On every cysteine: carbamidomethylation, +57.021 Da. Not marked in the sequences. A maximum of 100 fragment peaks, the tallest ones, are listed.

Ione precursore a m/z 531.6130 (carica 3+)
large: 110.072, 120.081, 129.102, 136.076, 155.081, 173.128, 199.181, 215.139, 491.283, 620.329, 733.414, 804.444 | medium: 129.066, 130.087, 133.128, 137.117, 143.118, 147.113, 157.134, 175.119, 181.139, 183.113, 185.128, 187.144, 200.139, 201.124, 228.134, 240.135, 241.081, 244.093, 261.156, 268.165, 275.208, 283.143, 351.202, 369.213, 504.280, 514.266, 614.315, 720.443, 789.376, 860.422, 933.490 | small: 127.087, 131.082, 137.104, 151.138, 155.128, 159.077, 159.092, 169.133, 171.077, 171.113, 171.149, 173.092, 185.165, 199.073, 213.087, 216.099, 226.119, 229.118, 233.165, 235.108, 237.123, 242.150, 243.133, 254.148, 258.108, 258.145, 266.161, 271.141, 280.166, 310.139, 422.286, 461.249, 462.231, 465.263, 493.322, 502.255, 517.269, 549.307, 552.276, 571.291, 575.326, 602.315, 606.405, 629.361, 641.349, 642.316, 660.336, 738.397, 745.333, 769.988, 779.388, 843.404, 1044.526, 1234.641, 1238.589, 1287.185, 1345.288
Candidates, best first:
#1 PGLTYQEALESEKK | almost certain, 99%
PTMs: none
Molecular formula: C70H113N17O25
Theoretical neutral mass: 1591.8094 Da
Mass error: +4.9 ppm
Share of listed intensity explained: 38%
Bond coverage: 10 of 13
Organism: Homo sapiens
Precursor neutral mass: 1591.817 Da
Assignments: 129.102: y1-H2O | 136.076: Imm-Y | 733.414: y6 | 620.329: y5 | 491.283: y4 | 804.444: y7 | 155.081: b2 | 369.213: b4 | 933.490: y8 | 514.266: b5-H2O | 268.165: b3 | 147.113: y1 | 351.202: b4-H2O | 275.208: y2 | 789.376: b7 | 860.422: b8 | 130.087: y1-NH3 | 602.315: y5-H2O | 660.336: b6 | 1044.526: y9-NH3 | 127.087: a2

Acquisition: The sample originates from Homo sapiens. Sample conditions: material: cultured cells; fraction: HILIC fraction 10. Digestion of the proteins employed trypsin. The technique used to fragment the peptides was HCD.